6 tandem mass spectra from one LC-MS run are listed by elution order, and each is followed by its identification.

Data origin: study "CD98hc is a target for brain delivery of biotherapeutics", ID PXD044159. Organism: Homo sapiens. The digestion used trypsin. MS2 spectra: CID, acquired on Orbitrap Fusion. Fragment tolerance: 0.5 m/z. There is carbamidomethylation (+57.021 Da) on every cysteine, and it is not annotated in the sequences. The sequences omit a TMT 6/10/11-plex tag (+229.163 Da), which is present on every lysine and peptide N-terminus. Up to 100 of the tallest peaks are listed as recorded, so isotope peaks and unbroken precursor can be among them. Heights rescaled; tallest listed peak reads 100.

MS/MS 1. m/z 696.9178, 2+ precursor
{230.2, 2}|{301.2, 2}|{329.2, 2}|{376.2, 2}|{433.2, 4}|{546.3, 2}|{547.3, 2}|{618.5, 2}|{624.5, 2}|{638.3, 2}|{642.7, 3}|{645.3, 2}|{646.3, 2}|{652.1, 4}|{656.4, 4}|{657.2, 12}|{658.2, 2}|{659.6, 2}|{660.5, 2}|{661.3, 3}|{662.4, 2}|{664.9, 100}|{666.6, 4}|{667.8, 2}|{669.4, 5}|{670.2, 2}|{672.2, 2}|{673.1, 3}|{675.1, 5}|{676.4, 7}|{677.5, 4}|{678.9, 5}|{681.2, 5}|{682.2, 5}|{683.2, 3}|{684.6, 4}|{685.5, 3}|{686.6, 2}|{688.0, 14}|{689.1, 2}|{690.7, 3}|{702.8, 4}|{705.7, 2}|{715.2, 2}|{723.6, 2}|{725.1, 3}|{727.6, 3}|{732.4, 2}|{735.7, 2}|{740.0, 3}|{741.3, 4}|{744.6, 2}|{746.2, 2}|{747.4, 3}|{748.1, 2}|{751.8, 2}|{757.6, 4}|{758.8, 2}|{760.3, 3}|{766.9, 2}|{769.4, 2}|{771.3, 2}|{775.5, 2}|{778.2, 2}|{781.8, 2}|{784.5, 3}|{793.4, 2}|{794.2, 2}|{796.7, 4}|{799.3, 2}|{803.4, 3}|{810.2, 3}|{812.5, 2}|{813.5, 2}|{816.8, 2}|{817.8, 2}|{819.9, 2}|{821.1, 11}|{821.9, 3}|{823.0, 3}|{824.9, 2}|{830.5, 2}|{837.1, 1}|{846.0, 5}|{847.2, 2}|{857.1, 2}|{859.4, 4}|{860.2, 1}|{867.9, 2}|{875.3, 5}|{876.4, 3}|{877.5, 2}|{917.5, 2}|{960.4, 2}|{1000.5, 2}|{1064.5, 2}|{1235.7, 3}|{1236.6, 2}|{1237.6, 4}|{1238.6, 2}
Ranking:
1. VM[Oxidation]AVNSIGK | 0.90
Formula: C55[13C]8H111N13[15N]2O17S; Matched intensity: 7%
Peak identities: y1 = 376.2, y2 = 433.2, y5 = 747.4, y8 = 1064.5, b5 = 760.3, precursor-H2O 2+ = 688.0

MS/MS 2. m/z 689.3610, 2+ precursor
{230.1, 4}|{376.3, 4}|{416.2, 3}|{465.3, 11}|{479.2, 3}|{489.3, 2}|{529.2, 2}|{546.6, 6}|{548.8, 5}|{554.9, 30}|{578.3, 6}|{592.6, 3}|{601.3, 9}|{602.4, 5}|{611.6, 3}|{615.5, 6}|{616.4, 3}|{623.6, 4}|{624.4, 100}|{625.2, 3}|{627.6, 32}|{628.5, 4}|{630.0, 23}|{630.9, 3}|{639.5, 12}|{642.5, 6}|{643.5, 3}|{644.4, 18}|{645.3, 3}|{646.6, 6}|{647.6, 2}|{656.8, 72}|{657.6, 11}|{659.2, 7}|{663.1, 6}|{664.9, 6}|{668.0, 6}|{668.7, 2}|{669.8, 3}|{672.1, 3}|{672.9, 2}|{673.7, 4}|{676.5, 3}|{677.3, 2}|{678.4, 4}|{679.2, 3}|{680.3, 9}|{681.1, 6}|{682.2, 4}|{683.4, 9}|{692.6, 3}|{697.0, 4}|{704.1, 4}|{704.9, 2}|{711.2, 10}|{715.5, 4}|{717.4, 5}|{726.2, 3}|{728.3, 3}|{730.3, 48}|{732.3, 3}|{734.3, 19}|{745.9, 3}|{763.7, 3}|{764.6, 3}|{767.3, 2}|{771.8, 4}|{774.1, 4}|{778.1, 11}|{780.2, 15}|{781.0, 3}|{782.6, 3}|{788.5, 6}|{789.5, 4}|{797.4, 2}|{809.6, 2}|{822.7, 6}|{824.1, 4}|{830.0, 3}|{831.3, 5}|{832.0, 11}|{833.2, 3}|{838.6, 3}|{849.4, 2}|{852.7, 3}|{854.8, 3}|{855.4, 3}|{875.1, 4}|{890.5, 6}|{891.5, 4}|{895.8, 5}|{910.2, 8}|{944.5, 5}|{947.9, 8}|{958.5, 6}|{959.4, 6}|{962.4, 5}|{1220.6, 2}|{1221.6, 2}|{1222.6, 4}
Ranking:
1. WLDACLAGSR | 0.90
Formula: C57[13C]4H97N16[15N]O17S; Matched intensity: 8%
Peak identities: y7 = 734.3, y8 = 849.4, y9 = 962.4, b2 = 529.2, b3 = 644.4, b4 = 715.5, y9-H2O = 944.5, precursor-H2O 2+ = 680.3

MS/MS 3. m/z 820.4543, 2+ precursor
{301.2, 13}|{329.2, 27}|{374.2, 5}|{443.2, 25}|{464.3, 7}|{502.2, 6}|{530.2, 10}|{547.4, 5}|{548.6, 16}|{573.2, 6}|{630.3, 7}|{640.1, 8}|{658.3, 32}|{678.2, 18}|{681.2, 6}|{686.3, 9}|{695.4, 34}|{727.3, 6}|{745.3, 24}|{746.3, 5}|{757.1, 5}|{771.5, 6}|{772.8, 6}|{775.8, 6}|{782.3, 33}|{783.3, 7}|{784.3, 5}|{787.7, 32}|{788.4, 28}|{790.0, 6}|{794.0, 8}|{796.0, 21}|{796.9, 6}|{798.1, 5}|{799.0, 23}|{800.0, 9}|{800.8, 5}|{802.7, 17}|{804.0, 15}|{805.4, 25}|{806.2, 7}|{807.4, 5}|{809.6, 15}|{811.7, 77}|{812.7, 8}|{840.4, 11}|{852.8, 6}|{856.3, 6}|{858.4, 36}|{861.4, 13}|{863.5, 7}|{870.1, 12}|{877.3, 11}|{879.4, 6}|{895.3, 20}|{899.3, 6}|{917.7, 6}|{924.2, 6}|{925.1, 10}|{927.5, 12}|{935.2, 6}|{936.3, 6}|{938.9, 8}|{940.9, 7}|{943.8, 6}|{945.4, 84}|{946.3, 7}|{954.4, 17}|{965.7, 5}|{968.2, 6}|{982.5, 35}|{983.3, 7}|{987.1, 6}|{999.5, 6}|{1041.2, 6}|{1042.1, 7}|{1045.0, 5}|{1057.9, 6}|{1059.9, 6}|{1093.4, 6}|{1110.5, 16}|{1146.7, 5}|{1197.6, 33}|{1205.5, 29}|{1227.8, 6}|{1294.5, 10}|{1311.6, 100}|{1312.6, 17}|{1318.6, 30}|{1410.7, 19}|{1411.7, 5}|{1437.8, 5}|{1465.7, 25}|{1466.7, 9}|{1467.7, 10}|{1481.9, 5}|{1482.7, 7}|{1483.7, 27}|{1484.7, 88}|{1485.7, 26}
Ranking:
1. VNSQSLSPYLFR | 0.99
Formula: C72[13C]4H119N18[15N]O21; Matched intensity: 53%
Peak identities: y5 = 695.4, y6 = 782.3, y7 = 895.3, y8 = 982.5, y9 = 1110.5, y10 = 1197.6, y11 = 1311.6, b1 = 329.2, b2 = 443.2, b3 = 530.2, b4 = 658.3, b5 = 745.3, b6 = 858.4, b7 = 945.4, b9 = 1205.5, b10 = 1318.6, b11 = 1465.7, y5-NH3 = 678.2, y9-NH3 = 1093.4, y11-NH3 = 1294.5, b5-H2O = 727.3, b6-H2O = 840.4, b7-H2O = 927.5, a1 = 301.2, a3 = 502.2, a4 = 630.3, precursor-H2O 2+ = 811.7, b5 M+1 = 746.3, y6 M+1 = 783.3, b7 M+1 = 946.3, y8 M+1 = 983.3, y11 M+1 = 1312.6, b11 M+1 = 1466.7

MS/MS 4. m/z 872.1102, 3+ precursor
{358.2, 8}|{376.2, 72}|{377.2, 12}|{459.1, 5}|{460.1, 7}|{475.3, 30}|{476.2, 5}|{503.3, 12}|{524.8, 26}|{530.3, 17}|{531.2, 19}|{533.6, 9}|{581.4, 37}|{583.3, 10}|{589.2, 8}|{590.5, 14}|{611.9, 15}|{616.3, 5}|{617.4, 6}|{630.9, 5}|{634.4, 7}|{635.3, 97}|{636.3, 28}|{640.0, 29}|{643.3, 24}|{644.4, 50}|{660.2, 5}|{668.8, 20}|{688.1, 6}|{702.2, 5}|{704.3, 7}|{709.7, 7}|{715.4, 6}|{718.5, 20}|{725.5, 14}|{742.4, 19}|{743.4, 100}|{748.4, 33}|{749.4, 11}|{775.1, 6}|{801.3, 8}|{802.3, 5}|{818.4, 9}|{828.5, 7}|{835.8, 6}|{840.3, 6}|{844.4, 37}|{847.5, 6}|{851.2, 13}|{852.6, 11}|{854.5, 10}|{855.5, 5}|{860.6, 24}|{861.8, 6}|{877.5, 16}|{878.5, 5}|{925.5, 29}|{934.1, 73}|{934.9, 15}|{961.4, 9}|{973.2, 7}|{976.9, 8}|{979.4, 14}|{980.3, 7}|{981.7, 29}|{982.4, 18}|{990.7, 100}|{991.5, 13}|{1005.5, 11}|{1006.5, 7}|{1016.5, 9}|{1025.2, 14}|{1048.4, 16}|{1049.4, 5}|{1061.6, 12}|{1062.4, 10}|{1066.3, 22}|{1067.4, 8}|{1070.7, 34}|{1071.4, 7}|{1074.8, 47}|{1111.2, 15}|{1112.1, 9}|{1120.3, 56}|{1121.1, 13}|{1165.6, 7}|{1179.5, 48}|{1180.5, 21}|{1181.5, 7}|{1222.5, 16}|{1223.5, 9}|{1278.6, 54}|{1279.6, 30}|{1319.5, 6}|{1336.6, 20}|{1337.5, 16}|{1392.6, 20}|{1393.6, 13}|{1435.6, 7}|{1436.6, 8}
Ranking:
1. LCGSGFQSIVNGCQEICVK | 0.99
Formula: C105[13C]8H186N28[15N]2O34S3; Matched intensity: 62%
Peak identities: y1 = 376.2, y2 = 475.3, y3 = 635.3, y4 = 748.4, y5 = 877.5, y6 = 1005.5, y7 = 1165.6, y7 2+ = 583.3, y8 = 1222.5, y8 2+ = 611.9, y9 = 1336.6, y9 2+ = 668.8, y10 = 1435.6, y10 2+ = 718.5, y11 2+ = 775.1, y12 2+ = 818.4, b2 = 503.3, b5 = 704.3, b6 = 851.2, b7 = 979.4, b8 = 1066.3, b9 = 1179.5, b9 2+ = 590.5, b10 = 1278.6, b10 2+ = 640.0, b11 = 1392.6, b12 2+ = 725.5, b15 2+ = 934.1, b16 2+ = 990.7, b17 2+ = 1070.7, b18 2+ = 1120.3, y1-H2O = 358.2, y3-H2O = 617.4, b7-H2O = 961.4, b8-H2O = 1048.4, b9-H2O 2+ = 581.4, b10-H2O 2+ = 630.9, b17-H2O 2+ = 1061.6, y1 M+1 = 377.2, y2 M+1 = 476.2, y3 M+1 = 636.3, y4 M+1 = 749.4, y5 M+1 = 878.5, b7 M+1 = 980.3, y6 M+1 = 1006.5, b8 M+1 = 1067.4, b9 M+1 = 1180.5, y8 M+1 = 1223.5, b10 M+1 = 1279.6, y9 M+1 = 1337.5, b11 M+1 = 1393.6, y10 M+1 = 1436.6

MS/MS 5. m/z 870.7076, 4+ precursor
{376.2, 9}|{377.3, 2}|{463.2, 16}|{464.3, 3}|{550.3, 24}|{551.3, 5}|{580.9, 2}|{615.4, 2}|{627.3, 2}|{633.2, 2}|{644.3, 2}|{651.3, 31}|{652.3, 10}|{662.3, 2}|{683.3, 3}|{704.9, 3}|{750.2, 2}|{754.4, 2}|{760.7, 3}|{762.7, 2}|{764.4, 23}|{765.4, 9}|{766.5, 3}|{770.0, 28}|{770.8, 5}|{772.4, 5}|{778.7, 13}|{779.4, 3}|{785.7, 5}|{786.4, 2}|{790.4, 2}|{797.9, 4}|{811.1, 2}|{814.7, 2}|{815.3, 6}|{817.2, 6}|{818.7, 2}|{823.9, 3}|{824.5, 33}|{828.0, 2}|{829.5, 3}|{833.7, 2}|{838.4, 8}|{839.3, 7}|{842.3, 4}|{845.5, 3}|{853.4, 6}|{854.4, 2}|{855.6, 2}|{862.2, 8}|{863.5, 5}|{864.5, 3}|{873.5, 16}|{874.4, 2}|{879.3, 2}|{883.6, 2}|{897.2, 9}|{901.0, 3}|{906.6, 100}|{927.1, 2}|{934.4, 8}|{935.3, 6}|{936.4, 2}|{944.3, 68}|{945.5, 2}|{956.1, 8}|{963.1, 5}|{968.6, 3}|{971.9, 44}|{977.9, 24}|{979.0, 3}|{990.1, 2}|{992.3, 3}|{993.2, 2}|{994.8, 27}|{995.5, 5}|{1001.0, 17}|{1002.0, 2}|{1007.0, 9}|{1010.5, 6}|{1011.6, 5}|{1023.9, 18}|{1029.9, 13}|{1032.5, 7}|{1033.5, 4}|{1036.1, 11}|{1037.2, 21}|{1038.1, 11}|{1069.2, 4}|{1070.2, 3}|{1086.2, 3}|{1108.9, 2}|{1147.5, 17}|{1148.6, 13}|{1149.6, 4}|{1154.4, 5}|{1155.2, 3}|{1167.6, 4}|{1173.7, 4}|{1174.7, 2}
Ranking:
1. NGILYLEDPVNHEWYPHYFVLTSSK | 0.99
Formula: C159[13C]8H241N35[15N]2O44; Matched intensity: 42%
Peak identities: y1 = 376.2, y2 = 463.2, y3 = 550.3, y4 = 651.3, y5 = 764.4, y6 = 863.5, y7 = 1010.5, y8 = 1173.7, y17 3+ = 778.7, b4 = 627.3, b5 = 790.4, b7 = 1032.5, b8 = 1147.5, b12 2+ = 797.9, b15 2+ = 1037.2, b17 3+ = 770.0, b20 3+ = 906.6, y6-H2O = 845.5, y1 M+1 = 377.3, y2 M+1 = 464.3, y3 M+1 = 551.3, y4 M+1 = 652.3, y5 M+1 = 765.4, y6 M+1 = 864.5, y7 M+1 = 1011.6, b7 M+1 = 1033.5, b8 M+1 = 1148.6, y8 M+1 = 1174.7

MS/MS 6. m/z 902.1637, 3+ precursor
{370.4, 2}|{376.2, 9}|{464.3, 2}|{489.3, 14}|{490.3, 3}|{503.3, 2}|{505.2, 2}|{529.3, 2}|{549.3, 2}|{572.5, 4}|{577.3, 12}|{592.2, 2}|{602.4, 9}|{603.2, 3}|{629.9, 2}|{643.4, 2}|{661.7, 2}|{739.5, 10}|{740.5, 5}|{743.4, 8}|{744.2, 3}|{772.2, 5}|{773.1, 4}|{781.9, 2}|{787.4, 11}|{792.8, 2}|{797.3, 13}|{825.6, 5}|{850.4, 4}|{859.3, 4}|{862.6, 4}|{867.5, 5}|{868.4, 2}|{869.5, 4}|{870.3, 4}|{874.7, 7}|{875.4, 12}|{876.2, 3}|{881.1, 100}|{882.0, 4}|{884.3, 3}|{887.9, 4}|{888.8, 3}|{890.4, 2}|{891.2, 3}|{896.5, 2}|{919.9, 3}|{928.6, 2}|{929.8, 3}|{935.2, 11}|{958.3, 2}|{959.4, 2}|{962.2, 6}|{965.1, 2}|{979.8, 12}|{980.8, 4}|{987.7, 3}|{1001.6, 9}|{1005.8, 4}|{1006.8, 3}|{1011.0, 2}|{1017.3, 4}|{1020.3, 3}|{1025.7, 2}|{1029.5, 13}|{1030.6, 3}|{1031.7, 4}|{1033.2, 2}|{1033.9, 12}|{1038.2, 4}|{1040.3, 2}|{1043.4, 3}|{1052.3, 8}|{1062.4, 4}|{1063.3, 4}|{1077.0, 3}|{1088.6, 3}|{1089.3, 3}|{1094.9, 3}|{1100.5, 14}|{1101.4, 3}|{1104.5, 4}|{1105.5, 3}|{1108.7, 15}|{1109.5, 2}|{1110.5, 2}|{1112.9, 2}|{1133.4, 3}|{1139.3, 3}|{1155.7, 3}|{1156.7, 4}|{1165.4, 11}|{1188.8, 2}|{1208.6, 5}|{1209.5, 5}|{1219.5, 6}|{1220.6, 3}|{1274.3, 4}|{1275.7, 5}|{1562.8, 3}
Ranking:
1. VTVNTNM[Oxidation]VDLNDYLQHILK | 0.99
Formula: C114[13C]8H200N28[15N]2O36S; Matched intensity: 23%
Peak identities: y1 = 376.2, y2 = 489.3, y3 = 602.4, y4 = 739.5, y5 = 867.5, y10 2+ = 743.4, y15 2+ = 1031.7, y16 2+ = 1088.6, y18 2+ = 1188.8, b3 = 529.3, b4 = 643.4, b8 = 1104.5, b9 = 1219.5, b16 2+ = 1052.3, b17 2+ = 1108.7, b18 2+ = 1165.4, y2 M+1 = 490.3, y4 M+1 = 740.5, y5 M+1 = 868.4, b8 M+1 = 1105.5, b9 M+1 = 1220.6